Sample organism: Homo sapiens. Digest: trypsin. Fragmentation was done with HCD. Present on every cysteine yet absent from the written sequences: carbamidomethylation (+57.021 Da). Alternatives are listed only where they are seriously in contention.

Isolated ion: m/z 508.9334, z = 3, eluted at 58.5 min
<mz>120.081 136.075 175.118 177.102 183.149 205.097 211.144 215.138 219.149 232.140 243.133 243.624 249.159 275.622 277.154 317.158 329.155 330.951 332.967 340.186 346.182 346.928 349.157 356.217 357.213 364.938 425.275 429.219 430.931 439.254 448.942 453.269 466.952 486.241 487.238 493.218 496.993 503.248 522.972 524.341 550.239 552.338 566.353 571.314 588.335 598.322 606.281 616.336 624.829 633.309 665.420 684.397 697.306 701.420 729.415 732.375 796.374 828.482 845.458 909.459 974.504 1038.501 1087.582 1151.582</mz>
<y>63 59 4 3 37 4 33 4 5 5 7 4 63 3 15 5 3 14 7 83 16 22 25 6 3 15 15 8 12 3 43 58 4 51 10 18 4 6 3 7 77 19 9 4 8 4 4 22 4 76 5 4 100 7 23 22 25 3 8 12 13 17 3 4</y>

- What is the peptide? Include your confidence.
  LYPLEIVFGM(+15.99)NGR - confident

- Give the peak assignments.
  175.118	y1+
232.140	y2+
346.182	y3+
493.218	y4+
550.239	y5+
275.622	y5++
697.306	y6+
349.157	y6++
796.374	y7+
909.459	y8+
1038.501	y9+
1151.582	y10+
277.154	b2+
616.336	b5+
729.415	b6+
828.482	b7+
329.155	y3-NH3+
429.219	y4-CH4SO+
486.241	y5-CH4SO+
243.624	y5-CH4SO++
633.309	y6-CH4SO+
317.158	y6-CH4SO++
732.375	y7-CH4SO+
845.458	y8-CH4SO+
974.504	y9-CH4SO+
1087.582	y10-CH4SO+
598.322	b5-H2O+
249.159	a2+
588.335	a5+
701.420	a6+
177.102	int FG-CO
183.149	int PL-CO
205.097	int FG
211.144	int PL
215.138	int LE-CO
243.133	int LE
340.186	int PLE
356.217	int LEI
453.269	int PLEI
503.248	int YPLE
552.338	int PLEIV
120.081	imm F
136.075	imm Y

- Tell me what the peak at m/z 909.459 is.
  The peak at m/z 909.459 comes from y8+, that is, the last 8 residues (IVFGMNGR), charge 1+.

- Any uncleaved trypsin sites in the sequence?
  None present.